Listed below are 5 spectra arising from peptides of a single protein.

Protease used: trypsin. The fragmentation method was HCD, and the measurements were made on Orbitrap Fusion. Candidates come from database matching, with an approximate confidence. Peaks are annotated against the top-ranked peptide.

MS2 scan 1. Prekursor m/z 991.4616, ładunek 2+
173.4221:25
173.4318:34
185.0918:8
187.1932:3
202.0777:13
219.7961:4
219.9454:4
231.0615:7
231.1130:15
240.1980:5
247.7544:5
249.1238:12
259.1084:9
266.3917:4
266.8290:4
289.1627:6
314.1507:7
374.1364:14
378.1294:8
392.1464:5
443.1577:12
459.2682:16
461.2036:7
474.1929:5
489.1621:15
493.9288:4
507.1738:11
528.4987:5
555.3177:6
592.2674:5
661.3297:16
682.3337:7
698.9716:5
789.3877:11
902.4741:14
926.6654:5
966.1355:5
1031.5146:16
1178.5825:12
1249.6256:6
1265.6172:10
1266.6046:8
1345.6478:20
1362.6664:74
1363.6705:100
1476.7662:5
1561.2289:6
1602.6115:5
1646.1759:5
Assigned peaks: 185.0918 [int PS]; 231.0615 [int DD]; 249.1238 [a2]; 259.1084 [b2-H2O]; 289.1627 [y2]; 374.1364 [b3-H2O]; 378.1294 [int FDD]; 392.1464 [b3]; 459.2682 [y4]; 461.2036 [int PSFE]; 489.1621 [b4-H2O]; 507.1738 [b4]; 661.3297 [y6]; 789.3877 [y7]; 902.4741 [y8]; 1031.5146 [y9]; 1178.5825 [y10]; 1265.6172 [y11]; 1345.6478 [y12-NH3]; 1362.6664 [y12]; 1363.6705 [y12 iso1]
Proposed sequence: EFDDLPSFELQSDAVRN
Confidence: very strong

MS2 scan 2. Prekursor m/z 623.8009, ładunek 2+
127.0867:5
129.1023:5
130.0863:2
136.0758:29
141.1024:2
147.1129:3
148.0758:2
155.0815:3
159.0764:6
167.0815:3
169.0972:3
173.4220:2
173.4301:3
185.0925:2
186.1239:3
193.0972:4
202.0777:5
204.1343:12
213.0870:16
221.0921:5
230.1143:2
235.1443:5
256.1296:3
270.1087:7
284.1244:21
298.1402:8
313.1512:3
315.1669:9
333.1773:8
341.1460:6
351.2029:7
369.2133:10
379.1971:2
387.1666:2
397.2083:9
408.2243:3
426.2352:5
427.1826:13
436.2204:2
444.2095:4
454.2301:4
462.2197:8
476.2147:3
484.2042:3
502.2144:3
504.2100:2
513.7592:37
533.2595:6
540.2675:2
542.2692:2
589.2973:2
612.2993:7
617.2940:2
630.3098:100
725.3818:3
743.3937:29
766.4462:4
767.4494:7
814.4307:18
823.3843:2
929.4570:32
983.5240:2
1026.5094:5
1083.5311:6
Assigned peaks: 127.0867 [int GP-CO]; 129.1023 [y1-H2O]; 130.0863 [y1-NH3]; 136.0758 [Imm-Y]; 141.1024 [int PA-CO]; 147.1129 [y1]; 155.0815 [int GP]; 169.0972 [int PA]; 185.0925 [int PN(deam)-CO]; 186.1239 [y2-H2O]; 193.0972 [a2]; 204.1343 [y2]; 213.0870 [int PN(deam)]; 221.0921 [b2]; 270.1087 [int GPN(deam)]; 284.1244 [int PN(deam)A]; 298.1402 [int PAE]; 315.1669 [y3-H2O]; 333.1773 [y3]; 341.1460 [int GPN(deam)A]; 397.2083 [int PN(deam)AL]; 427.1826 [int PAEE]; 444.2095 [y4-H2O]; 462.2197 [y4]; 476.2147 [a5]; 484.2042 [int PAEEG]; 504.2100 [b5]; 513.7592 [y10^2]; 533.2595 [y5]; 542.2692 [y11^2]; 589.2973 [a6]; 612.2993 [y6-H2O]; 617.2940 [b6]; 630.3098 [y6]; 725.3818 [y7-H2O]; 743.3937 [y7]; 814.4307 [y8]; 929.4570 [y9]; 1026.5094 [y10]; 1083.5311 [y11]
Proposed sequence: YGPN(deam)ALPAEEGK
Confidence: very strong

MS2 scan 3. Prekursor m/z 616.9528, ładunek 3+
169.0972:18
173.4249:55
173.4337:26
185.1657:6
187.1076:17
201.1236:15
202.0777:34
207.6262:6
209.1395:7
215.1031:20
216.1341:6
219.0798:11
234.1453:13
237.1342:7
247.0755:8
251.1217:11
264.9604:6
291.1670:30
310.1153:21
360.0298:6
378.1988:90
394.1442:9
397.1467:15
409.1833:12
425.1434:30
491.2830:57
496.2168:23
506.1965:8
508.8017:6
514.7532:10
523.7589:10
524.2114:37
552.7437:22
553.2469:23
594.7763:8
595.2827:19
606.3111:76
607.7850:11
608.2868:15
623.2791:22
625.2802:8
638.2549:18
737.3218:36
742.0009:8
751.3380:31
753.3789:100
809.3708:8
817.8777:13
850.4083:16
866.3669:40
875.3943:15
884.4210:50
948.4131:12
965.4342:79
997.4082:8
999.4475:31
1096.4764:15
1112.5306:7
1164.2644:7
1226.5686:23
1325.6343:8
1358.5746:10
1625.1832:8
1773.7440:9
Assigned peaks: 187.1076 [a2]; 201.1236 [int IS]; 209.1395 [int HV-CO]; 215.1031 [b2]; 216.1341 [y2-H2O]; 219.0798 [int DM-CO]; 234.1453 [y2]; 237.1342 [int HV]; 247.0755 [int DM]; 291.1670 [y3]; 310.1153 [int GDH]; 378.1988 [y4]; 394.1442 [int DMF]; 409.1833 [int GDHV]; 425.1434 [int DGDH]; 491.2830 [y5]; 496.2168 [a5]; 506.1965 [b5-H2O]; 524.2114 [b5]; 595.2827 [a6]; 606.3111 [y6]; 623.2791 [b6]; 737.3218 [b7]; 753.3789 [y7]; 809.3708 [y15-NH3^2]; 817.8777 [y15^2]; 850.4083 [b8]; 875.3943 [y16^2]; 884.4210 [y8]; 948.4131 [b9-NH3]; 965.4342 [b9]; 999.4475 [y9]; 1096.4764 [b10]; 1112.5306 [y10]; 1226.5686 [y11]; 1325.6343 [y12]; 1358.5746 [b12]
Proposed sequence: VDGDHVNLDMFDISGSK
Confidence: very strong

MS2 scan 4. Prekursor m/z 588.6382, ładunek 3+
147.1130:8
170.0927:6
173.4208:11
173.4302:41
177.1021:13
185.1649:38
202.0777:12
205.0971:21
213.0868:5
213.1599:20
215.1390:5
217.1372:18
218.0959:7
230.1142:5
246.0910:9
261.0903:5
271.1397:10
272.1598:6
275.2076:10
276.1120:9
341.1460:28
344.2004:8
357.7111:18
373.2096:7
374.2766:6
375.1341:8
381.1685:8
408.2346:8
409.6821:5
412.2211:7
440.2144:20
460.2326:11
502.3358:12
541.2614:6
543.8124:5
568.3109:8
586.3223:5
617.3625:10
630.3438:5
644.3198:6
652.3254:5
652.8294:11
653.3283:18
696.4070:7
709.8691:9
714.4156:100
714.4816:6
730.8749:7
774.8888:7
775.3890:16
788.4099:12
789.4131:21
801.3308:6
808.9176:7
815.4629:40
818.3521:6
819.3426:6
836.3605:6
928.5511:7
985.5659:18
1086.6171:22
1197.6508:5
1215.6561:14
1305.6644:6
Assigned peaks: 147.1130 [y1]; 177.1021 [a2]; 205.0971 [b2]; 213.0868 [int PD]; 215.1390 [int LT]; 218.0959 [int NM-CO]; 246.0910 [int NM]; 261.0903 [int ME]; 271.1397 [int GVN]; 272.1598 [int TGL]; 275.2076 [y2]; 341.1460 [int PDQ]; 357.7111 [y6^2]; 373.2096 [int TGLT]; 374.2766 [y3]; 375.1341 [int NME]; 408.2346 [y7^2]; 440.2144 [int PDQV]; 502.3358 [y4]; 543.8124 [y10^2]; 568.3109 [int PDQVK]; 617.3625 [y5]; 696.4070 [y6-H2O]; 714.4156 [y6]; 730.8749 [y13^2]; 808.9176 [y15^2]; 815.4629 [y7]; 818.3521 [b8-H2O]; 819.3426 [b8-NH3]; 836.3605 [b8]; 928.5511 [y8]; 985.5659 [y9]; 1086.6171 [y10]; 1197.6508 [y11-H2O]; 1215.6561 [y11]
Proposed sequence: FGVNMETGLTPDQVKK
Confidence: very strong

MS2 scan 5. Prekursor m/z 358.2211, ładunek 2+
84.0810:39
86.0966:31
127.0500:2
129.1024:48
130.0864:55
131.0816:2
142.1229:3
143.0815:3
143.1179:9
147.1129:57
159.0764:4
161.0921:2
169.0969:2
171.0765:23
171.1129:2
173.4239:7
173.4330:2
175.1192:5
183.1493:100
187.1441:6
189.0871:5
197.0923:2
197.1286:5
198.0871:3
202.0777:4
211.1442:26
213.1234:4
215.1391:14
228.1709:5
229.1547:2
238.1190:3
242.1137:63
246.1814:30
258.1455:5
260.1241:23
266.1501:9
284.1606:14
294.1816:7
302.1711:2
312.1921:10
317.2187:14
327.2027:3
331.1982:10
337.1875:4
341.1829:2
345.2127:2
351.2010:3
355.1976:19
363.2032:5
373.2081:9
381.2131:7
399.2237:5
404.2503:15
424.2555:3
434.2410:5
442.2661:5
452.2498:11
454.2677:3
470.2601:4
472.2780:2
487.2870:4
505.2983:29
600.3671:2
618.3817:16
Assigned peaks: 84.0810 [Imm-K-NH3]; 86.0966 [Imm-L/I]; 129.1024 [y1-H2O]; 130.0864 [y1-NH3]; 131.0816 [int SA-CO]; 143.1179 [int AV-CO]; 147.1129 [y1]; 159.0764 [int SA]; 161.0921 [int TS-CO]; 171.0765 [int TS-H2O]; 171.1129 [int AV]; 183.1493 [a2]; 187.1441 [int LT-CO]; 189.0871 [int TS]; 197.1286 [int LT-H2O]; 211.1442 [b2]; 215.1391 [int LT]; 228.1709 [y2-H2O]; 229.1547 [y2-NH3]; 242.1137 [int TSA-H2O]; 246.1814 [y2]; 258.1455 [int SAV]; 260.1241 [int TSA]; 284.1606 [int LTS-H2O]; 294.1816 [b3-H2O]; 302.1711 [int LTS]; 312.1921 [b3]; 317.2187 [y3]; 373.2081 [int LTSA]; 381.2131 [b4-H2O]; 399.2237 [b4]; 404.2503 [y4]; 442.2661 [a5]; 452.2498 [b5-H2O]; 470.2601 [b5]; 487.2870 [y5-H2O]; 505.2983 [y5]; 600.3671 [y6-H2O]; 618.3817 [y6]
Proposed sequence: PLTSAVK
Confidence: very strong

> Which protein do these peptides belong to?
Calcium-transporting ATPase (atp2a1l, A0A1S3NFL1, Salmo salar).

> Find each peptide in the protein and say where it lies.
FGVNMETGLTPDQVKK (16-31), YGPNALPAEEGK (36-47), VDGDHVNLDMFDISGSK (372-388), PLTSAVK (533-539), EFDDLPSFELQSDAVRN (654-670).

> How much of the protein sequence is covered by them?
In residues: 69 of 993, or 7%.